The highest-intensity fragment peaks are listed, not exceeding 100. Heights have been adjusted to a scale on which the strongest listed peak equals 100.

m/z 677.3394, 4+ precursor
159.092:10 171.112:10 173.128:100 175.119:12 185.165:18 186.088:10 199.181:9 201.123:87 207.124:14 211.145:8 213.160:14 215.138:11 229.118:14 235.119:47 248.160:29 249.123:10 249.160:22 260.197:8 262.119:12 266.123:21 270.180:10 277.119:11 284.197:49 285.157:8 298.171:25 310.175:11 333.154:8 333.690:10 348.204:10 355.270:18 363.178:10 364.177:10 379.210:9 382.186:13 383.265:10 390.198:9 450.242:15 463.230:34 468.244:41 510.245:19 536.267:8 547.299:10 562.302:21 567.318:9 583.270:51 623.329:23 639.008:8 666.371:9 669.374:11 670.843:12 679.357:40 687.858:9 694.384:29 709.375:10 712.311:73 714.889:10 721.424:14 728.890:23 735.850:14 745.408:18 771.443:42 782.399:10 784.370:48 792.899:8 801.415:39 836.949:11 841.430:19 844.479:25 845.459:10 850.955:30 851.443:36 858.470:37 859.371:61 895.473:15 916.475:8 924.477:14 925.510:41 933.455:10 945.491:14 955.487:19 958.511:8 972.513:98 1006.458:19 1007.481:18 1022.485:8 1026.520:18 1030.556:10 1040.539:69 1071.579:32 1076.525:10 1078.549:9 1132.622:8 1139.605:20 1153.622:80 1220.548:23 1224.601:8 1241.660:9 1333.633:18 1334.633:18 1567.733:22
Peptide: FPHQIAFNALPHIDVFFEDGYTK
Confidence: 0.99
Calculated monoisotopic mass: 2705.3278 Da
Bond coverage: 17 of 22
Neutral mass: 2705.328 Da
Order not shown by the fragments: F1-H3, A6-F7, G20-Y21, T22-K23
Peaks accounted for: 248.16 (y2 +TK), 468.24 (y4 +GY), 583.27 (y5 +D), 712.31 (y6 +E), 859.37 (y7 +F), 1006.46 (y8 +F), 1220.55 (y10 +DV), 1333.63 (y11 +I), 735.85 (y12^2 +H), 1567.73 (y13 +P), 784.37 (y13^2), 933.46 (y16^2 +NAL), 382.19 (b3 +FPH), 510.25 (b4 +Q), 623.33 (b5 +I), 841.43 (b7 +AF), 955.49 (b8 +N), 1026.52 (b9 +A), 1139.61 (b10 +L), 801.42 (b14^2), 850.96 (b15^2 +V), 924.48 (b16^2 +F), 450.24 (y4-H2O), 364.18 (b3-H2O), 792.90 (b14-NH3^2), 333.15 (int(AFN)), 348.20 (int(LPH)), 363.18 (int(PHQ)), 379.21 (int(HQI)), 463.23 (int(PHID)), 547.30 (int(PHQIA)), 1334.63 (y11 isotope)

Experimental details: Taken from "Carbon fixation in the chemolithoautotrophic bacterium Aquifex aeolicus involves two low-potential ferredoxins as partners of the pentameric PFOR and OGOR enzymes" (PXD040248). The sample material stems from Aquifex aeolicus. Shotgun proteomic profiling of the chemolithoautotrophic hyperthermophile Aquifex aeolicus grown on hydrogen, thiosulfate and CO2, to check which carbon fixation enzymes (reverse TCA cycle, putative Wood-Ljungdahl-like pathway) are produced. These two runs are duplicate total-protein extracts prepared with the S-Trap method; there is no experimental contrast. Sample conditions: strain: VF5; material: cells; medium: SME mineral medium with thiosulfate under H2/CO2; time: late exponential phase; extract: total protein extract (5% SDS), S-Trap digestion. The sample was digested using trypsin. Run on Q Exactive, fragmented with HCD.